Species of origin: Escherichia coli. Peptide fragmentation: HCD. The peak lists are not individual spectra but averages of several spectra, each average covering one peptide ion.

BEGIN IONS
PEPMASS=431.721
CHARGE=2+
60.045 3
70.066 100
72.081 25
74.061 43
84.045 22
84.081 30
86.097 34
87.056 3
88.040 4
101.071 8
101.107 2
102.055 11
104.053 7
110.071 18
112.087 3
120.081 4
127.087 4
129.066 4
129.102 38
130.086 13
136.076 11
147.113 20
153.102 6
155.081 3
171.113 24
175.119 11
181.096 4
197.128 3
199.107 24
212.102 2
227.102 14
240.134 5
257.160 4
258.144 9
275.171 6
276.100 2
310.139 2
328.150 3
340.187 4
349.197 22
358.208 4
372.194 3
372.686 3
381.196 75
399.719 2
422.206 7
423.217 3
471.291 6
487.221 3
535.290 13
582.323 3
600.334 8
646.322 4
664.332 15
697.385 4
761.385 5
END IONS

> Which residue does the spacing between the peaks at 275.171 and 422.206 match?
The interval measures 147.035 and matches methionine (M) with oxidation, residue mass 147.035.

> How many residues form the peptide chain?
The peptide has 7 residues.

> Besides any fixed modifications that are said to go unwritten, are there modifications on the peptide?
Yes, modified as follows: oxidation on M5.

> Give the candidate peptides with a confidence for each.
* TPELM(+15.99)QK	0.99

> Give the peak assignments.
70.07 → Imm-P
74.06 → a1
84.05 → Imm-E-H2O
84.08 → Imm-K-NH3
86.10 → Imm-L/I
101.07 → Imm-Q
101.11 → Imm-K
102.06 → Imm-E
104.05 → Imm-M
129.10 → y1-H2O
130.09 → y1-NH3
147.11 → y1
171.11 → a2
181.10 → b2-H2O
199.11 → b2
227.10 → internal PE
257.16 → y2-H2O
258.14 → y2-NH3
275.17 → y2
276.10 → internal M(+15.99)Q
310.14 → b3-H2O
328.15 → b3
340.19 → internal PEL
349.20 → y6-CH4SO 2+
358.21 → y3-CH4SO
372.19 → y6-H2O 2+
372.69 → y6-NH3 2+
381.20 → y6 2+
399.72 → prec-CH4SO 2+
422.21 → y3
423.22 → y3 isotope
471.29 → y4-CH4SO
487.22 → internal PELM(+15.99)
535.29 → y4
600.33 → y5-CH4SO
646.32 → y5-H2O
664.33 → y5
697.39 → y6-CH4SO
761.39 → y6

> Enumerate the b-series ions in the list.
b2 and b3.